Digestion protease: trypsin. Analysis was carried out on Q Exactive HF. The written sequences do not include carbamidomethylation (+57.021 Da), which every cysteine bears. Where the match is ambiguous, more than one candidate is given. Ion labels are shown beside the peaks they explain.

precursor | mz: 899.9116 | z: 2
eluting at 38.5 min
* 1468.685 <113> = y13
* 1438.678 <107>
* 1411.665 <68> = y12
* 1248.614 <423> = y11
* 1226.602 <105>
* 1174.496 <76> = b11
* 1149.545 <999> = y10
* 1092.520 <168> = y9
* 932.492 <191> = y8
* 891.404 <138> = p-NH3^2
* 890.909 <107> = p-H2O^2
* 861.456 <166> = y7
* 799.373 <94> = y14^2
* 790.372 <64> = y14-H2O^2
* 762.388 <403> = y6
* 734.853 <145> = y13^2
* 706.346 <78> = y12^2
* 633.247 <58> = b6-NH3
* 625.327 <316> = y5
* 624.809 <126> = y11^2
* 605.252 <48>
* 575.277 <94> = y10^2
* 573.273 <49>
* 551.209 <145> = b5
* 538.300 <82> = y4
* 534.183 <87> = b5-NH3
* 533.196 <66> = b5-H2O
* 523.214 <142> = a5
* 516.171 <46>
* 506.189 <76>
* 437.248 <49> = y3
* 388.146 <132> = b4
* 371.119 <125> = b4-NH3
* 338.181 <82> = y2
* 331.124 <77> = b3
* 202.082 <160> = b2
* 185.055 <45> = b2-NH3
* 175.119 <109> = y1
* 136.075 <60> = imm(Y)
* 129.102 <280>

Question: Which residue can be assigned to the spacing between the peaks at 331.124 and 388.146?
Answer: The observed gap, 57.022, agrees with the residue mass of glycine (G), 57.021.

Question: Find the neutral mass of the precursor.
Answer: It comes to 1797.809 Da, via (m/z − 1.00728) × 2.

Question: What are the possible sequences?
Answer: SNEGYVGCAVHSTVYR
How sure: confident, 99%
Other possibilities: n/a

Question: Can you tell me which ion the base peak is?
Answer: The ion at m/z 1149.545 is y10, corresponding to the last 10 residues (GCAVHSTVYR), charge 1+.

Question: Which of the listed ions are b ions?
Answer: b2, b3, b4, b5 and b11.

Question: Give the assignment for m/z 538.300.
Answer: The peak at m/z 538.300 belongs to y4, i.e. the last 4 residues (TVYR), charge 1+.